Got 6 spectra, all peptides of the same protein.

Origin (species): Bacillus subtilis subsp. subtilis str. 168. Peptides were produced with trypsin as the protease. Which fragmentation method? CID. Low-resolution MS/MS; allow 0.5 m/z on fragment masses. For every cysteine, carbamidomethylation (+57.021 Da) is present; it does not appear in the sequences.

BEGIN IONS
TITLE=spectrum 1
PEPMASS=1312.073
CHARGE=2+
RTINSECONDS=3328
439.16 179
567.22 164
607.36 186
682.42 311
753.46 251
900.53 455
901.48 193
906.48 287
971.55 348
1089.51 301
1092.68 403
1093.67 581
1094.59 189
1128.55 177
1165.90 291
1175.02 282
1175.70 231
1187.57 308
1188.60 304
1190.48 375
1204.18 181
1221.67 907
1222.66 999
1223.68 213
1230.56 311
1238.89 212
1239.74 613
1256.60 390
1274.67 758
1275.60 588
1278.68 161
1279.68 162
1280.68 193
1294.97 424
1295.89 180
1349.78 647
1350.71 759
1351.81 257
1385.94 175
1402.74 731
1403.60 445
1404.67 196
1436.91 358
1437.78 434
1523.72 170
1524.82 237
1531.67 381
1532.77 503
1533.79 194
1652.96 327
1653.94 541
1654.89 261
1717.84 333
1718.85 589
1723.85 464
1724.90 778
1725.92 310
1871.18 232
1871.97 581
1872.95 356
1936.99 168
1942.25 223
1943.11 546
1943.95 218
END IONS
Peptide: MISDLKSMWEGASSEAFADQYEQ, probability 99%
What each peak is: 439.16 [y3], 567.22 [y4], 682.42 [y5], 753.46 [y6], 900.53 [y7], 901.48 [y7 iso1], 906.48 [b8], 971.55 [y8], 1092.68 [b9], 1187.57 [y10], 1190.48 [y21 2+], 1221.67 [b10], 1274.67 [y11], 1275.60 [y11 iso1], 1278.68 [b11], 1279.68 [b11 iso1], 1349.78 [b12], 1402.74 [y13], 1403.60 [y13 iso1], 1436.91 [b13], 1523.72 [b14], 1531.67 [y14], 1652.96 [b15], 1717.84 [y15], 1723.85 [b16]

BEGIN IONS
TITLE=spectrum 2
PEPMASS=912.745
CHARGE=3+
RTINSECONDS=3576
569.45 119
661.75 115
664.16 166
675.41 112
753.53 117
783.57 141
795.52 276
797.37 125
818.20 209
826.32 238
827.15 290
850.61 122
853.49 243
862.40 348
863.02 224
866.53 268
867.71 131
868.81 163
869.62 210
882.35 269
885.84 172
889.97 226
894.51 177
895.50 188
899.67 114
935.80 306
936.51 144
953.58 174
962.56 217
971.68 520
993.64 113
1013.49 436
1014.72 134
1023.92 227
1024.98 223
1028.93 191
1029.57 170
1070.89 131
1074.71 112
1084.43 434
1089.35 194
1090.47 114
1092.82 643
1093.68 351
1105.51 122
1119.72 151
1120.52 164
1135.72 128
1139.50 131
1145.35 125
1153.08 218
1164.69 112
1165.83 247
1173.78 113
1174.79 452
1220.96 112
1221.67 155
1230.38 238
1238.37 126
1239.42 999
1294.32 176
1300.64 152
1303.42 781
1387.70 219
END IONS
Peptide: MISDLKSMWEGASSEAFADQYEQL, probability 99%
What each peak is: 675.41 [b12 2+], 795.52 [y6], 827.15 [b15 2+], 862.40 [b16 2+], 866.53 [y7], 867.71 [y7 iso1], 935.80 [b17 2+], 971.68 [b18 2+], 1013.49 [y8], 1074.71 [b9-H2O], 1084.43 [y9], 1089.35 [y19 2+], 1092.82 [b9 or b20 2+], 1174.79 [b21 2+], 1221.67 [b10], 1239.42 [b22 2+], 1294.32 [b23-H2O 2+ or y23-H2O 2+], 1300.64 [y11], 1303.42 [y23 2+ or b23 2+], 1387.70 [y12]

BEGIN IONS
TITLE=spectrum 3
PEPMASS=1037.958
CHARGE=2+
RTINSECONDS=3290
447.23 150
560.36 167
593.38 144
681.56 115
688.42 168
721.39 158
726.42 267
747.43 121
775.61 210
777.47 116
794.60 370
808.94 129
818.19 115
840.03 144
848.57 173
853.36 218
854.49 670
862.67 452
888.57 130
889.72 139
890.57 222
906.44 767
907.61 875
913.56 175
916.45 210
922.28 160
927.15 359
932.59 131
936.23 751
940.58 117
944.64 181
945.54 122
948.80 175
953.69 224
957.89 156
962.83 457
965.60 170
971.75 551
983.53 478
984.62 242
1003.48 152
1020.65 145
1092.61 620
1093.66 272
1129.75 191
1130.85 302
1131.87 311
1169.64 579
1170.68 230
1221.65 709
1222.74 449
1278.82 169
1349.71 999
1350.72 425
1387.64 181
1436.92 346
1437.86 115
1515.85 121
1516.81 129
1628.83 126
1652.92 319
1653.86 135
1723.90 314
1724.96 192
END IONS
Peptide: MISDLKSMWEGASSEAFAD, probability 99%
What each peak is: 447.23 [b4], 560.36 [b5], 688.42 [b6], 726.42 [y7], 775.61 [b7], 854.49 [y9], 862.67 [b16 2+], 888.57 [b8-H2O], 906.44 [b8], 936.23 [b17 2+], 965.60 [y10-H2O], 971.75 [b18 2+], 983.53 [y10], 984.62 [y10 iso1], 1092.61 [b9], 1093.66 [b9 iso1], 1169.64 [y11], 1170.68 [y11 iso1], 1221.65 [b10], 1222.74 [b10 iso1], 1278.82 [b11], 1349.71 [b12], 1350.72 [b12 iso1], 1387.64 [y13], 1436.92 [b13], 1437.86 [b13 iso1], 1515.85 [y14], 1516.81 [y14 iso1], 1628.83 [y15], 1652.92 [b15], 1653.86 [b15 iso1], 1723.90 [b16], 1724.96 [b16 iso1]

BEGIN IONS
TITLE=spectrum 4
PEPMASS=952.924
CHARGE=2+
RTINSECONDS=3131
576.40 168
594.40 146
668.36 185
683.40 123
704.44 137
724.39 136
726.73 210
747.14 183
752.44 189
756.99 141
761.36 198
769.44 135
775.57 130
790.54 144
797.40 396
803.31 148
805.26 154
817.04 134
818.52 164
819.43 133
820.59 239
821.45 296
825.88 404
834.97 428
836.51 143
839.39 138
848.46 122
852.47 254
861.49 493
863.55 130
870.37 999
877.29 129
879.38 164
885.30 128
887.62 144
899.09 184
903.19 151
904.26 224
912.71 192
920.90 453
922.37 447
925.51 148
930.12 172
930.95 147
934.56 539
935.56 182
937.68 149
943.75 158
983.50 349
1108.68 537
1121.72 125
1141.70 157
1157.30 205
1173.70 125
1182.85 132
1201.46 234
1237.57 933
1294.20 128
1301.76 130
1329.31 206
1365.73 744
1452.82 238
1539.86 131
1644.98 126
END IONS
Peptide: M[Oxidation]ISDLKSMWEGASSEAF, probability 99%
What each peak is: 576.40 [b5], 668.36 [y7], 704.44 [b6], 797.40 [y8], 834.97 [b15 2+], 870.37 [b16 2+ or y16-H2O 2+], 922.37 [b8], 983.50 [y9], 1108.68 [b9], 1201.46 [y11], 1237.57 [b10], 1365.73 [b12], 1452.82 [b13], 1539.86 [b14], 1644.98 [y15]

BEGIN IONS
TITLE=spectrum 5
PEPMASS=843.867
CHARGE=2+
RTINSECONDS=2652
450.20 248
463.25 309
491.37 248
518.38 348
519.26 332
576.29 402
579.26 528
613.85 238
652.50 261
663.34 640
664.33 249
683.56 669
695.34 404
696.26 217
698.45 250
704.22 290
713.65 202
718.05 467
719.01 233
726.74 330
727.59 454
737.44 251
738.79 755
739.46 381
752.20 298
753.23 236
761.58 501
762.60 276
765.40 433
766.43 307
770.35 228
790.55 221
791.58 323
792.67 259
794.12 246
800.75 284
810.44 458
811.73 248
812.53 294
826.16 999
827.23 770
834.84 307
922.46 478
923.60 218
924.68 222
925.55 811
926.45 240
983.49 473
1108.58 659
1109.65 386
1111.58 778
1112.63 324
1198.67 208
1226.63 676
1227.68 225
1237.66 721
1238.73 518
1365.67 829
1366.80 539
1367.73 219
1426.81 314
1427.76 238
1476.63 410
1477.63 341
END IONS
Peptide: M[Oxidation]ISDLKSMWEGASSE, probability 99%
What each peak is: 450.20 [y5], 463.25 [b4], 576.29 [b5], 579.26 [y6], 683.56 [b12 2+], 765.40 [y7], 770.35 [y14 2+ or b14 2+], 791.58 [b7], 834.84 [parent-H2O 2+], 922.46 [b8], 923.60 [b8 iso1], 983.49 [y9], 1108.58 [b9], 1109.65 [b9 iso1], 1111.58 [y10], 1112.63 [y10 iso1], 1237.66 [b10], 1238.73 [b10 iso1], 1365.67 [b12], 1366.80 [b12 iso1], 1426.81 [y13], 1427.76 [y13 iso1]

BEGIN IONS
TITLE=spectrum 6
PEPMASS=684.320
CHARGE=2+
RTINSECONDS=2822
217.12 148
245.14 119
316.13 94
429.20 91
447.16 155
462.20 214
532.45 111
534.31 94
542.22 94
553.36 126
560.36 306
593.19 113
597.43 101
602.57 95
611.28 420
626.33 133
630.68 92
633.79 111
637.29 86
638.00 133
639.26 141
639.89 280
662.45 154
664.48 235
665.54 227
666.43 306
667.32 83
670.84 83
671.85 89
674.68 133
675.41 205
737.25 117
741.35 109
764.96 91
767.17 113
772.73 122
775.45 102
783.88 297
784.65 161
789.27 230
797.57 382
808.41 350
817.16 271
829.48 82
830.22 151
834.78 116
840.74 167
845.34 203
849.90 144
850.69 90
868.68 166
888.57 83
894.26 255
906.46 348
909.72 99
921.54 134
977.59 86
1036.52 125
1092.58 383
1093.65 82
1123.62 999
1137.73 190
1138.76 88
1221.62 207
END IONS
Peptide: MISDLKSMWEGA, probability 99%
What each peak is: 217.12 [a2], 245.14 [b2], 429.20 [b4-H2O], 447.16 [b4], 462.20 [y4], 542.22 [b5-H2O], 560.36 [b5], 593.19 [y5], 611.28 [b10 2+], 675.41 [parent-H2O 2+], 775.45 [b7], 808.41 [y7], 888.57 [b8-H2O], 906.46 [b8], 921.54 [y8], 1036.52 [y9], 1092.58 [b9], 1093.65 [b9 iso1], 1123.62 [y10], 1221.62 [b10]

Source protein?
Protein YukE (yukE, C0SP85).

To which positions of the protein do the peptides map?
MISDLKSMWEGA (36-47), MISDLKSMWEGASSE (36-50), MISDLKSMWEGASSEAF (36-52), MISDLKSMWEGASSEAFAD (36-54), MISDLKSMWEGASSEAFADQYEQ (36-58), MISDLKSMWEGASSEAFADQYEQL (36-59).

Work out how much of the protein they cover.
24 of 97 amino acid residues (25%).